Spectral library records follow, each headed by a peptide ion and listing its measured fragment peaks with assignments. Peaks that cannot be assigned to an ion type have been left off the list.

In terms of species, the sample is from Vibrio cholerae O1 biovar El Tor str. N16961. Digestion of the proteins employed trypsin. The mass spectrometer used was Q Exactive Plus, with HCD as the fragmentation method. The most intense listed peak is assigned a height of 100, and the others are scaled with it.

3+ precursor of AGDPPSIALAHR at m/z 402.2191
<pre>
(101.071 31) a2
(110.072 15) imm. H
(129.066 63) b2
(167.082 7) internal-PS-H2O
(173.128 41) internal-SI-CO
(175.119 75) y1
(185.092 42) internal-PS
(201.123 48) internal-SI
(213.087 12) internal-DP
(244.092 32) b3
(280.166 5) internal-PSI-H2O
(282.145 14) internal-PPS
(298.176 13) internal-PSI
(312.178 17) y2
(369.214 7) internal-PSIA
(383.214 54) y3
(395.227 7) internal-PPSI
(432.757 35) y8^2+
(466.267 16) internal-PPSIA
(481.282 70) y9^2+
(496.300 46) y4
(525.232 6) b6
(567.336 90) y5
(680.419 33) y6
(767.449 63) y7
(864.502 100) y8
</pre>
Confidence: 99%

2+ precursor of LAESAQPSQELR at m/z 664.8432
<pre>
(101.071 3) imm. Q
(102.055 3) imm. E
(157.133 13) a2
(159.076 2) internal-SA
(175.118 6) y1
(185.128 19) b2
(199.070 3) internal-ES-H2O
(200.102 3) internal-AQ
(201.086 5) internal-AE
(217.081 2) internal-ES
(270.107 6) internal-AES-H2O
(287.134 5) internal-SAQ
(288.116 4) internal-AES
(288.201 6) y2
(314.169 6) b3
(359.154 2) internal-AESA
(383.191 3) b4-H2O
(401.201 3) b4
(417.243 2) y3
(444.242 3) a5
(454.227 3) b5-H2O
(472.237 4) b5
(555.272 2) internal-PSQEL
(582.287 2) b6-H2O
(600.292 3) b6
(632.334 4) y5
(711.375 2) y6-H2O
(712.360 3) y6-NH3
(729.385 100) y6
(839.433 3) y7-H2O
(840.419 7) y7-NH3
(857.443 20) y7
(928.480 15) y8
(998.489 2) y9-NH3
(1015.512 20) y9
(1126.539 2) y10-H2O
(1144.554 11) y10
(1215.591 3) y11
</pre>
Confidence: 99%

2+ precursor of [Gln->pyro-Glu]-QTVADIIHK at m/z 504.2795
<pre>
(110.071 21) imm. H
(129.102 34) y1-H2O
(130.086 18) y1-NH3
(143.118 8) internal-VA-CO
(147.113 29) y1
(171.112 8) internal-VA
(173.128 8) internal-TV-CO
(183.113 4) internal-TV-H2O
(185.092 7) a2
(201.123 100) internal-TV
(213.086 7) b2
(229.118 15) internal-DI
(251.149 11) internal-IH
(284.171 50) y2
(286.139 9) internal-VAD
(294.144 41) b3-H2O
(312.155 24) b3
(348.705 12) y6^2+
(365.181 9) b4-H2O
(383.192 14) b4
(397.254 22) y3
(479.260 5) internal-DIIH
(498.219 26) b5
(510.340 29) y4
(607.349 8) y5-H2O
(611.306 4) b6
(625.366 66) y5
(696.402 88) y6
(795.470 8) y7
</pre>
Confidence: 99%